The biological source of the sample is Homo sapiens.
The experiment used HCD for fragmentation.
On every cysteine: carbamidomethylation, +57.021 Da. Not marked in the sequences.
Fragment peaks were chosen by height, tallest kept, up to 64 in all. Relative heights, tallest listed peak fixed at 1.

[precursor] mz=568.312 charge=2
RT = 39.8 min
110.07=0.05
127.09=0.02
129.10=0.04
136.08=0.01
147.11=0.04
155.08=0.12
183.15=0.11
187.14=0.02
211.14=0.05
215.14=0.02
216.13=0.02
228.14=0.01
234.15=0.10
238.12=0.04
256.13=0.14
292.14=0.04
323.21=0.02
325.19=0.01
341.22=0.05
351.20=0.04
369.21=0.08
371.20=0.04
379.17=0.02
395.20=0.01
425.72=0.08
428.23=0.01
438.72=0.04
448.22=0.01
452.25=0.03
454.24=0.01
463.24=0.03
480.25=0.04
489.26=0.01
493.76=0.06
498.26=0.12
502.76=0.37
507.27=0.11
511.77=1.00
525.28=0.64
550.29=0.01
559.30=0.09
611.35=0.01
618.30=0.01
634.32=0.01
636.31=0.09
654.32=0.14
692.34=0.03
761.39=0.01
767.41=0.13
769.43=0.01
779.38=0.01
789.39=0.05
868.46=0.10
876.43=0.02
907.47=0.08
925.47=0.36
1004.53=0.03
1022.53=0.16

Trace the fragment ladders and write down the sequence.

Precursor at m/z 568.312 and 2+, hence neutral mass 1134.609 Da.

With water plus a proton (19.018) as the starting point, the y ladder from the C-terminus reads:
y1 147.11: +128.09 = K
y2 234.15: +87.04 = S
y3 371.20: +137.05 = H
y4 428.23: +57.03 = G
y5 525.28: +97.05 = P
y6 654.32: +129.04 = E
y7 767.41: +113.09 = L/I
y8 868.46: +101.05 = T
y9 925.47: +57.01 = G
y10 1022.53: +97.06 = P
From the final y ion to the whole peptide (MH+): 113.09 = L/I

Stepping through the b ions from the N-terminus, beginning from a proton (1.007):
b2 211.14: +210.13 = a gap that could be L/I + P
b4 369.21: +158.07 = a gap that could be A + S, or G + T

This spectrum was matched to IPGTLEPGHSK, which has a computed mass of 1134.603 Da. These steps cannot tell L from I.

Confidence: 0.99
Peak assignments:
mz,ion
147.11,y1
234.15,y2
371.20,y3
428.23,y4
525.28,y5
654.32,y6
767.41,y7
868.46,y8
925.47,y9
463.24,y9(2+)
1022.53,y10
511.77,y10(2+)
211.14,b2
369.21,b4
129.10,y1-H2O
216.13,y2-H2O
507.27,y5-H2O
636.31,y6-H2O
425.72,y8-H2O(2+)
907.47,y9-H2O
454.24,y9-H2O(2+)
1004.53,y10-H2O
502.76,y10-H2O(2+)
351.20,b4-H2O
183.15,a2
341.22,a4
559.30,precursor-H2O(2+)
127.09,internal PG-CO
155.08,internal PG
187.14,internal TL-CO
215.14,internal TL
238.12,internal PGT-H2O
256.13,internal PGT
292.14,internal PGH
379.17,internal PGHS
498.26,internal PGTLE
110.07,Imm-H